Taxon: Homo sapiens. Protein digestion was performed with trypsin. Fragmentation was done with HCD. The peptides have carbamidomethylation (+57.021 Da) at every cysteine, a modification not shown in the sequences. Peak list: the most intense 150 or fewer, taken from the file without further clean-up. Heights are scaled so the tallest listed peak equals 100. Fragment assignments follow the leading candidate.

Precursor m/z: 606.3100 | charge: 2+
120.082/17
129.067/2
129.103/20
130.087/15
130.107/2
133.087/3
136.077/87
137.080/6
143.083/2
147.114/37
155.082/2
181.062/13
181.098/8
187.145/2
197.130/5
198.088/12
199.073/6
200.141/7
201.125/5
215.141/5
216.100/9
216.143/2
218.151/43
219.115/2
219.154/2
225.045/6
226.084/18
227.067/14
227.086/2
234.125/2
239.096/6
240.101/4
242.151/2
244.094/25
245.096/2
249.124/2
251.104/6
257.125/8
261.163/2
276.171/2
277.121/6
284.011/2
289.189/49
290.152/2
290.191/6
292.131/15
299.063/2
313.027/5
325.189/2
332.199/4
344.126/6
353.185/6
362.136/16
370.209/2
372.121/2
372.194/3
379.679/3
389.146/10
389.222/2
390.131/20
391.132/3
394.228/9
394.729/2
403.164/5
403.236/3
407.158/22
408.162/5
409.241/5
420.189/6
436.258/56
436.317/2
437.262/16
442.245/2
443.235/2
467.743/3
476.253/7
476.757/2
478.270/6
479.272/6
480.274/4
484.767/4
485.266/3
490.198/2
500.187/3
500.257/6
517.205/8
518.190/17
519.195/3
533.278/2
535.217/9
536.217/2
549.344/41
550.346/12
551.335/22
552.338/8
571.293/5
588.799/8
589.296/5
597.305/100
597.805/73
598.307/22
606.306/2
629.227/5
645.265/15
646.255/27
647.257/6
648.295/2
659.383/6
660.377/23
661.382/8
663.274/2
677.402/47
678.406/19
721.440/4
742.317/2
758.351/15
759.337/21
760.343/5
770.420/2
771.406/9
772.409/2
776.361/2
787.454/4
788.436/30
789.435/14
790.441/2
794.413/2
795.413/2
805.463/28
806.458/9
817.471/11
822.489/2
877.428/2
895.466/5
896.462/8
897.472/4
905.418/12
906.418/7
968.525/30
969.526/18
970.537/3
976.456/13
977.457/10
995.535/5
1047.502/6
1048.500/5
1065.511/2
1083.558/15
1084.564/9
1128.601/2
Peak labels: 147.114 y1 +K; 218.151 y2 +A; 289.189 y3 +A; 436.258 y4 +F; 549.344 y5 +L; 677.402 y6 +Q; 805.463 y7 +Q; 403.236 y7^2; 968.525 y8 +Y; 484.767 y8^2; 1083.558 y9 +D; 244.094 b2 +QD; 407.158 b3 +Y; 535.217 b4 +Q; 663.274 b5 +Q; 776.361 b6 +L; 1065.511 b9 +FAA; 129.103 y1-18; 130.087 y1-17; 200.141 y2-18; 201.125 y2-17; 660.377 y6-17; 788.436 y7-17; 476.253 y8-17^2; 533.278 y9-18^2; 226.084 b2-18; 227.067 b2-17; 389.146 b3-18; 390.131 b3-17; 517.205 b4-18; 518.190 b4-17; 645.265 b5-18; 646.255 b5-17; 758.351 b6-18; 759.337 b6-17; 905.418 b7-18; 976.456 b8-18; 1047.502 b9-18; 216.100 a2; 597.305 precursor-18^2; 606.306 precursor^2; 143.083 int. AA; 219.115 int. FA; 242.151 int. QL; 257.125 int. QQ; 261.163 int. LF; 290.152 int. FAA; 292.131 int. YQ; 332.199 int. LFA; 370.209 int. QQL; 389.222 int. QLF; 420.189 int. YQQ; 120.082 F immonium; 136.077 Y immonium; 130.107 y1-18+i; 137.080 Y immonium+i; 219.154 y2+i; 227.086 b2-18+i; 245.096 b2+i; 290.191 y3+i; 391.132 b3-17+i; 408.162 b3+i; 437.262 y4+i; 476.757 y8-17^2+i; 485.266 y8^2+i; 519.195 b4-17+i; 536.217 b4+i; 550.346 y5+i; 597.805 precursor-18^2+i; 598.307 precursor-18^2+2i; 647.257 b5-17+i; 661.382 y6-17+i; 678.406 y6+i; 760.343 b6-17+i; 789.435 y7-17+i; 790.441 y7-17+2i; 906.418 b7-18+i; 969.526 y8+i; 970.537 y8+2i; 977.457 b8-18+i; 1048.500 b9-18+i; 1084.564 y9+i
ID: QDYQQLFAAK, probability 0.99
Chemical formula: C55H82N14O17 | Monoisotopic mass: 1210.5982 Da | Error: +5.9 ppm | Bond coverage: 9 of 9 | Source protein: LIM homeobox transcription factor 1-beta (LMX1B, O60663) | Neutral mass: 1210.605 Da